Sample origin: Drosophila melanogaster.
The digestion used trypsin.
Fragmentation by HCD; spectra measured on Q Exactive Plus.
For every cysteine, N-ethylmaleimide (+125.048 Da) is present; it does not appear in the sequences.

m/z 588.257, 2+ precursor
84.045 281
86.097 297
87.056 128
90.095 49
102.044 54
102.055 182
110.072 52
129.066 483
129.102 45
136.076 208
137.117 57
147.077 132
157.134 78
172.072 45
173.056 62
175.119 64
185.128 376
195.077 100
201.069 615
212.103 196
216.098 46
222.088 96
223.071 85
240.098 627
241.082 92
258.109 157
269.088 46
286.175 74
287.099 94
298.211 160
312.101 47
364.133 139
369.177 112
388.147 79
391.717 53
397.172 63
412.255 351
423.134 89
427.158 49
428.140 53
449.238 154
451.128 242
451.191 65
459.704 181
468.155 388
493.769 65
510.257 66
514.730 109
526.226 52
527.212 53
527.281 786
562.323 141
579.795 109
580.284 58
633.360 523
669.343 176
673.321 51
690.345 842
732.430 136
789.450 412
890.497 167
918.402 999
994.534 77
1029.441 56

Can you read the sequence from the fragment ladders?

Precursor m/z 588.257 at 2+ works out to 1174.499 Da neutral mass.

y-ion series, C-terminus onward, starting at 19.018 (water plus a proton):
y1 185.128: +166.110 = R(+10.01)
y2 298.211: +113.083 = L/I
y3 412.255: +114.044 = N
y4 527.281: +115.026 = D
y5 690.345: +163.064 = Y
y6 918.402: +228.057 = C(+125.05)
Gap from the last y ion to MH+: 257.10 = a gap, perhaps A + W, or E + Q

These singly charged ions give only part of the sequence: {257.10}CYDNLR(+10.01). L stands for leucine or isoleucine, which have the same mass.

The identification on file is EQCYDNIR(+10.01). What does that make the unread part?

257.10: EQ, 257.101 by calculation
Peptide mass: 1174.495 Da (calculated).

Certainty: 0.99
Fragment matches:
185.128: y1
298.211: y2
412.255: y3
527.281: y4
690.345: y5
918.402: y6
459.704: y6 2+
258.109: b2
510.257: y4-NH3
673.321: y5-NH3
451.191: y6-NH3 2+
1029.441: y7-NH3
514.730: y7-H2O 2+
240.098: b2-H2O
241.082: b2-NH3
468.155: b3-H2O
102.055: a1
84.045: Imm-E-H2O
86.097: Imm-L/I
87.056: Imm-N
136.076: Imm-Y